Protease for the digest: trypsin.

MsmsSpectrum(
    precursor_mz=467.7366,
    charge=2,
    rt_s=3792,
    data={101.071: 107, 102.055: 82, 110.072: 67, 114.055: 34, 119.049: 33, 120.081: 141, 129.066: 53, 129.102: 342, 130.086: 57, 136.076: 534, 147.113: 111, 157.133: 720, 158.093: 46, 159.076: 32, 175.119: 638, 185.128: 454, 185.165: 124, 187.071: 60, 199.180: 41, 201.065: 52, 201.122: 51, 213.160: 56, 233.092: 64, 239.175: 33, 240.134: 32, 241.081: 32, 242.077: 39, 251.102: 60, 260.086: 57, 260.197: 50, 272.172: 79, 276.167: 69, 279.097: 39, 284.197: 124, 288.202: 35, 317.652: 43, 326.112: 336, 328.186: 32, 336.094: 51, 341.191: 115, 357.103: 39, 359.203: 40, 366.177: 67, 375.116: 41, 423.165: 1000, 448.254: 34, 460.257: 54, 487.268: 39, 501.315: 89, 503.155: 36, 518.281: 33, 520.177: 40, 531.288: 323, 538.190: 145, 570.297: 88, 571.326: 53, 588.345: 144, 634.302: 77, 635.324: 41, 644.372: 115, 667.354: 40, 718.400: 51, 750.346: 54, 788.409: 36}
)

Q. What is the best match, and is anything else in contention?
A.
- AIVLDPC[+47.9847]R, 0.90

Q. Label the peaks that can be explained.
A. 157.133 -> a2, 158.093 -> y1-NH3, 175.119 -> y1, 185.128 -> b2, 185.165 -> int. IV-CO, 213.160 -> int. IV, 284.197 -> b3, 326.112 -> y2, 328.186 -> int. VLD, 423.165 -> y3, 520.177 -> y4-H2O, 538.190 -> y4, 750.346 -> y6

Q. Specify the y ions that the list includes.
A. y1, y2, y3, y4 and y6.

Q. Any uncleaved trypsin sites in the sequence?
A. No missed cleavages.

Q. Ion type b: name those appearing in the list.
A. b2 and b3.

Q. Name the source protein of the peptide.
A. Low-density lipoprotein receptor-related protein 2 (Lrp2, A2ARV4), residues 2512 to 2519.